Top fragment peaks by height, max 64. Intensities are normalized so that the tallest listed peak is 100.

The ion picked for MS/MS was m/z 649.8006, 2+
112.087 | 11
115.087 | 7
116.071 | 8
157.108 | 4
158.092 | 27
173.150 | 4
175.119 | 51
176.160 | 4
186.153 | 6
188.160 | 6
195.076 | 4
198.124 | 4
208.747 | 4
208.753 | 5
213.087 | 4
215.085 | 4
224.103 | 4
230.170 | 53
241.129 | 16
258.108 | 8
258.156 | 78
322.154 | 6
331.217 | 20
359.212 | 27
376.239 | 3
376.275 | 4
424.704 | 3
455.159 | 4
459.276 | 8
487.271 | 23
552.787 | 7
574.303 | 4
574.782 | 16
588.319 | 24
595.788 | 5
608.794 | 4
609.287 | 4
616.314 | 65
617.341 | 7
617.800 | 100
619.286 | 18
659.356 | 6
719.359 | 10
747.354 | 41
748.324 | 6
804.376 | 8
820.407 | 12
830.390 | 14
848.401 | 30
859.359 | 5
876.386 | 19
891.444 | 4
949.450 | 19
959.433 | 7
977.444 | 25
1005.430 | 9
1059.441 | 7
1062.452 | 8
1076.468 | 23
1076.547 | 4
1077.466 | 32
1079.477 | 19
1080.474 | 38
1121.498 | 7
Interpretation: [+229.1629]-EQEMTEM[+15.9949]R, 0.99
Mods: a TMT 6/10/11-plex tag on the N-terminus and oxidation on M7 | Chemical formula: C48[13C]4H88N13[15N]O20S2 | Monoisotopic mass: 1297.5845 Da | Error: +1.6 ppm | Share of listed intensity explained: 69% | Backbone bonds with an ion: 7 of 7 | Neutral mass: 1297.587 Da | Order not fixed by the main ion series: none
Labelled peaks:
112.087 | 11 (Imm-R-NH3)
115.087 | 7 (none)
116.071 | 8 (none)
157.108 | 4 (y1-H2O)
158.092 | 27 (y1-NH3)
173.150 | 4 (none)
175.119 | 51 (y1)
176.160 | 4 (none)
186.153 | 6 (none)
188.160 | 6 (none)
195.076 | 4 (none)
198.124 | 4 (none)
208.747 | 4 (none)
208.753 | 5 (none)
213.087 | 4 (none)
215.085 | 4 (none)
224.103 | 4 (none)
230.170 | 53 (tag ion)
241.129 | 16 (none)
258.108 | 8 (none)
258.156 | 78 (y2-CH4SO)
322.154 | 6 (y2)
331.217 | 20 (a1)
359.212 | 27 (b1)
376.239 | 3 (none)
376.275 | 4 (none)
424.704 | 3 (none)
455.159 | 4 (none)
459.276 | 8 (a2)
487.271 | 23 (b2)
552.787 | 7 (none)
574.303 | 4 (none)
574.782 | 16 (none)
588.319 | 24 (a3)
595.788 | 5 (none)
608.794 | 4 (none)
609.287 | 4 (none)
616.314 | 65 (b3)
617.341 | 7 (none)
617.800 | 100 (p-CH4SO++)
619.286 | 18 (y5-CH4SO)
659.356 | 6 (none)
719.359 | 10 (a4)
747.354 | 41 (b4)
748.324 | 6 (y6-CH4SO)
804.376 | 8 (none)
820.407 | 12 (a5)
830.390 | 14 (b5-H2O)
848.401 | 30 (b5)
859.359 | 5 (none)
876.386 | 19 (y7-CH4SO)
891.444 | 4 (none)
949.450 | 19 (a6)
959.433 | 7 (b6-H2O)
977.444 | 25 (b6)
1005.430 | 9 (none)
1059.441 | 7 (none)
1062.452 | 8 (none)
1076.468 | 23 (none)
1076.547 | 4 (none)
1077.466 | 32 (none)
1079.477 | 19 (none)
1080.474 | 38 (none)
1121.498 | 7 (none)

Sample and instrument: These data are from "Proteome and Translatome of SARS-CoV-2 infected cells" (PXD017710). This sample is of Homo sapiens origin. Conditions of this sample: run type: fraction series; material: cells; fraction: 1. Enzyme: trypsin. For these measurements the instrument was Q Exactive HF and fragmentation was done by HCD.